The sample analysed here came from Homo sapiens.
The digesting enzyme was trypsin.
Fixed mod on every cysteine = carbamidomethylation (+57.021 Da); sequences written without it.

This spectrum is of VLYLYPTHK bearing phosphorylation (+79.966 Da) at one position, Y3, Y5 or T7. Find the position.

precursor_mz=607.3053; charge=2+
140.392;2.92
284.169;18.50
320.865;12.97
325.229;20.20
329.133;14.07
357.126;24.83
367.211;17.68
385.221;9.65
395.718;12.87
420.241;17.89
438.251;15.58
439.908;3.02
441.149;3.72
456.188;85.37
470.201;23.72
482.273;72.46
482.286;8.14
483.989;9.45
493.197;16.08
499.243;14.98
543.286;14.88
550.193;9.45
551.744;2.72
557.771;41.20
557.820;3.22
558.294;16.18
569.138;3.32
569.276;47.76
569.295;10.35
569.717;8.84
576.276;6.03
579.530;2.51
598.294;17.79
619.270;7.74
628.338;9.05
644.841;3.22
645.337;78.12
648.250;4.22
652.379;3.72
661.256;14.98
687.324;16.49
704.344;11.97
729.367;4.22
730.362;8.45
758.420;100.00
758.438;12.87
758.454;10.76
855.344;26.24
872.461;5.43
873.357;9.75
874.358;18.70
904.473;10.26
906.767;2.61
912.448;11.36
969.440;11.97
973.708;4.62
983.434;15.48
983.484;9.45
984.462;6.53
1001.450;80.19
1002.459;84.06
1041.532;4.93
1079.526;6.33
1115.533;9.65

The modification sits at Y3, so the peptide is VLY[Phospho]LYPTHK. Judged by b3 at 456.188, y5 at 645.337 and y6 at 758.420, the fit is to Y3 and not to Y5. The modification must be on Y3, not on T7, to fit b3 at 456.188, y5 at 645.337 and y6 at 758.420.

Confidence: high
Assignments: y6 758.42; b3 456.19; y7 isotope 1002.46; y7 1001.45; y5 645.34; y4 482.27; b4 569.28; y8++ 557.77; y2 284.17; parent-H2O++ 598.29; y3-H2O 367.21; y7-H2O 983.43; y3 385.22